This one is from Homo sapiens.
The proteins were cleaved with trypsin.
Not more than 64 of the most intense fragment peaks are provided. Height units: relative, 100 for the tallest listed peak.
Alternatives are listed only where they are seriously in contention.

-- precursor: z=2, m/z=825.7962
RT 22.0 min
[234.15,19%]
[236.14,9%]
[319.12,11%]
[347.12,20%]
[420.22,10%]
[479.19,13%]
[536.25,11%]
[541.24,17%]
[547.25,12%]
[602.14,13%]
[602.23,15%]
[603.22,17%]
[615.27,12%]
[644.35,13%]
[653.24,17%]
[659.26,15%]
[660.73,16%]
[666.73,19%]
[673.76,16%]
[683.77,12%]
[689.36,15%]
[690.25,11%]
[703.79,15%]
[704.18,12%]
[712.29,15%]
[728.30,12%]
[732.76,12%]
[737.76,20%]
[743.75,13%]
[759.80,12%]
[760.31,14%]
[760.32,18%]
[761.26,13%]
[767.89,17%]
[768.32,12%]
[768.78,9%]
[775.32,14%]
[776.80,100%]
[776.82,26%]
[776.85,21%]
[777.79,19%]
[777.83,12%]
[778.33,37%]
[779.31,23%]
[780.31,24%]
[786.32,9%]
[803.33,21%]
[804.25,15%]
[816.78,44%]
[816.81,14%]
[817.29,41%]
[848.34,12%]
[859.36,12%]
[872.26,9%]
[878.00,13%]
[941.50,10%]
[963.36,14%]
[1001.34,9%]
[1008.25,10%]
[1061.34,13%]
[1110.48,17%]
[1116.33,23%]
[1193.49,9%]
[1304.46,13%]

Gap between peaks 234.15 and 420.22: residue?
The step is 186.07; tryptophan (W) has residue mass 186.08 and matches it.

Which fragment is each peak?
precursor-H3PO4^2	776.80
precursor-H2O^2	816.78
y(6)	779.31
b(8)	1116.33
b(2)	347.12
y(2)	234.15
b(5)-H3PO4	659.26
y(8)-H3PO4	963.36
y(8)	1061.34
y(10)	1304.46
y(11)^2	732.76
y(11)-H3PO4^2	683.77
a(2)	319.12
y(3)	420.22
b(6)	872.26

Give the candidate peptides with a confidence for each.
WC[Carbamidomethyl]DKS[Phospho]DEDDWSK
Est. probability: 0.99
Lower-ranked matches: none close

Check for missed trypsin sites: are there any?
Yes; the enzyme missed 1, after K4.

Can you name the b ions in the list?
b2, b6 and b8.